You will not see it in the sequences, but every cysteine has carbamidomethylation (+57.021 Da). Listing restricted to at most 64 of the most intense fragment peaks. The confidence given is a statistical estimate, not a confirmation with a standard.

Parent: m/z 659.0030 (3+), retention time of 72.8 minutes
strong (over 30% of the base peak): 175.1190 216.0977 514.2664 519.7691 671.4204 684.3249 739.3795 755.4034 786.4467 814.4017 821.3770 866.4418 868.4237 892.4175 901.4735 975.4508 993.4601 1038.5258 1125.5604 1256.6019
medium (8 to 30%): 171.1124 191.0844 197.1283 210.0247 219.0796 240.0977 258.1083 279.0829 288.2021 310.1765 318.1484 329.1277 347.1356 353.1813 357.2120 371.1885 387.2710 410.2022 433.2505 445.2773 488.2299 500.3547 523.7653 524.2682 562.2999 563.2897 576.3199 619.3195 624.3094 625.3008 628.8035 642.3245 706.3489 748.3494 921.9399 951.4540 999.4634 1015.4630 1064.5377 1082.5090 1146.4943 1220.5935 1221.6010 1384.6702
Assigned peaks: 310.1765 = y2, 433.2505 = b3, 488.2299 = b9-H2O^2+, 514.2664 = y4, 562.2999 = b4, 619.3195 = b5, 625.3008 = y5-NH3, 642.3245 = y5, 706.3489 = b6, 755.4034 = y6, 821.3770 = b7, 866.4418 = y7-NH3, 892.4175 = b8, 975.4508 = b9-H2O, 993.4601 = b9, 1220.5935 = b11, 1221.6010 = b11 iso1
Leading candidate: RIYEGSDATVQLQGFYK 99%
PTMs: none
Elemental formula: C89H135N23O28
Share of listed intensity explained: 30%
Bonds covered: 11 of 16
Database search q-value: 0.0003
From protein: Inter-alpha-trypsin inhibitor heavy chain H3 (LOC106565822, A0A1S3LD30)
Location: 459-475
Precursor neutral mass: 1973.987 Da
Order not shown by the fragments: R1-Y3, V10-Q11, G14-F15, Y16-K17

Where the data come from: The biological material was derived from Salmo salar. Sample details: material: blood plasma. The protein sample was treated with trypsin for digestion. Data were collected on Q Exactive.